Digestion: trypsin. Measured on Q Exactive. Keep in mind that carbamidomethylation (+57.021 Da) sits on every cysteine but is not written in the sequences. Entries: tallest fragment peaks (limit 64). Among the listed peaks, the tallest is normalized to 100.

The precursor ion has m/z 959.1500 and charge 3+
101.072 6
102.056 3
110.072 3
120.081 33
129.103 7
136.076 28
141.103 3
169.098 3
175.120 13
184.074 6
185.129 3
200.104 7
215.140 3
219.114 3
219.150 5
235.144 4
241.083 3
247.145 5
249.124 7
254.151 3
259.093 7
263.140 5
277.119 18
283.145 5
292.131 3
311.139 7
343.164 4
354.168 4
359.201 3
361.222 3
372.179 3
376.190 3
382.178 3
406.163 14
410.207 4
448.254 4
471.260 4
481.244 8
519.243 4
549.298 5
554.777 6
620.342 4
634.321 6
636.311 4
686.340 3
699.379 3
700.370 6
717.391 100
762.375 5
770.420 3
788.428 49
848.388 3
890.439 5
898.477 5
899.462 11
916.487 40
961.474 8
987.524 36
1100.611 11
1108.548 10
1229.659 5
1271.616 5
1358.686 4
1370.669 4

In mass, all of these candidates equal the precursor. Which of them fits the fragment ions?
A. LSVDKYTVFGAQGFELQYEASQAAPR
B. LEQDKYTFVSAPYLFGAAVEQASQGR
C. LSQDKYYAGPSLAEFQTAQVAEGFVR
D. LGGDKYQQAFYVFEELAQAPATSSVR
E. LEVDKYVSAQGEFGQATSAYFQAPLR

Choice D (LGGDKYQQAFYVFEELAQAPATSSVR). Matches among the b and y ions: 2 for A, 1 for B, 2 for C, 25 for D and 2 for E.

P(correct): 99%
Labelled peaks:
m/z 175.120: y1+
m/z 361.222: y3+
m/z 448.254: y4+
m/z 549.298: y5+
m/z 620.342: y6+
m/z 717.391: y7+
m/z 359.201: y7++
m/z 788.428: y8+
m/z 916.487: y9+
m/z 987.524: y10+
m/z 1100.611: y11+
m/z 1229.659: y12+
m/z 1358.686: y13+
m/z 343.164: b4+
m/z 471.260: b5+
m/z 634.321: b6+
m/z 762.375: b7+
m/z 890.439: b8+
m/z 961.474: b9+
m/z 481.244: b9++
m/z 1108.548: b10+
m/z 554.777: b10++
m/z 1271.616: b11+
m/z 636.311: b11++
m/z 1370.669: b12+
m/z 699.379: y7-H2O+
m/z 700.370: y7-NH3+
m/z 770.420: y8-H2O+
m/z 898.477: y9-H2O+
m/z 899.462: y9-NH3+
m/z 141.103: int AP-CO
m/z 169.098: int AP
m/z 185.129: int LA
m/z 200.104: int QA
m/z 219.114: int AF
m/z 219.150: int VF-CO
m/z 235.144: int YV-CO
m/z 241.083: int EE-H2O
m/z 247.145: int VF
m/z 249.124: int FE-CO
m/z 259.093: int EE
m/z 263.140: int YV
m/z 277.119: int FE
m/z 283.145: int FY-CO
m/z 292.131: int YQ
m/z 311.139: int FY
m/z 354.168: int EEL-H2O
m/z 372.179: int EEL
m/z 376.190: int VFE
m/z 382.178: int AFY
m/z 406.163: int FEE
m/z 410.207: int FYV
m/z 101.072: imm(Q)
m/z 102.056: imm(E)
m/z 120.081: imm(F)
m/z 136.076: imm(Y)